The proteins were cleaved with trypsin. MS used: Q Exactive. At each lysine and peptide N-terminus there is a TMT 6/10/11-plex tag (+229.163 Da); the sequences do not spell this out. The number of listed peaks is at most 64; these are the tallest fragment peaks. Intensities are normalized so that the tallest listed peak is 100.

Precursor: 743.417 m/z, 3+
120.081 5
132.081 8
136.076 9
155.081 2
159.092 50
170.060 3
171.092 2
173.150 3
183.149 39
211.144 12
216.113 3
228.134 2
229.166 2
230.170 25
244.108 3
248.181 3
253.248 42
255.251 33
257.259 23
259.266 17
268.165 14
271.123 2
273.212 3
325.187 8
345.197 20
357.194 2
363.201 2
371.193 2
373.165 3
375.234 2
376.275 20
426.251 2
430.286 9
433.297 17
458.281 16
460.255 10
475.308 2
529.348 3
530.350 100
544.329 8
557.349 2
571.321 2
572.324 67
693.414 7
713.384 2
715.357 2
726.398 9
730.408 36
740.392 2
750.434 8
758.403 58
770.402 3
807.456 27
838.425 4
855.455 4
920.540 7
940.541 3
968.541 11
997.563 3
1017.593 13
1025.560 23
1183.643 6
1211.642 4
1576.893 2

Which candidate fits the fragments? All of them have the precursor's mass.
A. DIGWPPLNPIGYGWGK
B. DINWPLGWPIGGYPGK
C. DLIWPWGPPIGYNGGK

DINWPLGWPIGGYPGK, labeled B.

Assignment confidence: very strong, 99%
Ion assignments: 376.275 = y1, 433.297 = y2, 530.350 = y3, 693.414 = y4, 750.434 = y5, 807.456 = y6, 920.540 = y7, 1017.593 = y8, 345.197 = b1, 458.281 = b2, 572.324 = b3, 758.403 = b4, 855.455 = b5, 968.541 = b6, 1025.560 = b7, 1211.642 = b8, 740.392 = b4-H2O, 838.425 = b5-NH3, 430.286 = a2, 544.329 = a3, 730.408 = a4, 940.541 = a6, 997.563 = a7, 1183.643 = a8, 155.081 = internal PG, 183.149 = internal PL-CO, 211.144 = internal PL, 216.113 = internal GW-CO, 228.134 = internal IN, 244.108 = internal GW, 268.165 = internal PLG, 325.187 = internal PIGG, 357.194 = internal LGW, 136.076 = imm Y, 159.092 = imm W, 230.170 = cleaved tag